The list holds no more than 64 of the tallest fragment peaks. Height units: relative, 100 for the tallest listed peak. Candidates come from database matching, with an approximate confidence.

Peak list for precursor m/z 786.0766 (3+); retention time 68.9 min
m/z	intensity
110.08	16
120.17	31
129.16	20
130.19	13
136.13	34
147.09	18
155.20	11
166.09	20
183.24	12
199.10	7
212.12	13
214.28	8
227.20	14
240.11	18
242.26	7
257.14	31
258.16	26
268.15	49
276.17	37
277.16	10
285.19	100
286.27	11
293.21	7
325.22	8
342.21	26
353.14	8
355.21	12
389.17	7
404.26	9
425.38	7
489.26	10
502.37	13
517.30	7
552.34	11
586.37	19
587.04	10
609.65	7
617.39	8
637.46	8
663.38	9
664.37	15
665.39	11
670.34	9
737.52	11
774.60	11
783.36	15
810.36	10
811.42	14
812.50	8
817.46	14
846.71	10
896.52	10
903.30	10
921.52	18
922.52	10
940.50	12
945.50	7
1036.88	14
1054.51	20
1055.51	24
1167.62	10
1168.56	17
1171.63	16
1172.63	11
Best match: FHGPIIGAGAYTPEKAEDLIEK, probability 99%
PTMs: none | Chemical formula: C108H166N26O33 | Monoisotopic mass: 2355.2111 Da | Error: -1.3 ppm | Matched intensity: 49% | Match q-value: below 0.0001 | Neutral mass: 2355.208 Da
Ions assigned:
- 147.09: y1+
- 276.17: y2+
- 389.17: y3+
- 502.37: y4+
- 617.39: y5+
- 817.46: y7+
- 945.50: y8+
- 1171.63: y10+
- 586.37: y10++
- 846.71: y16++
- 903.30: y17++
- 1036.88: y20++
- 285.19: b2+
- 342.21: b3+
- 552.34: b5+
- 921.52: b10+
- 129.16: y1-H2O+
- 1167.62: b12-H2O+
- 257.14: a2+
- 110.08: immonium H
- 120.17: immonium F
- 136.13: immonium Y
- 922.52: b10+ iso1
- 1172.63: y10+ iso1

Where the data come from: The digestion used trypsin. The mass spectrometer was Orbitrap Fusion Lumos. Fragment tolerance: 0.5 m/z.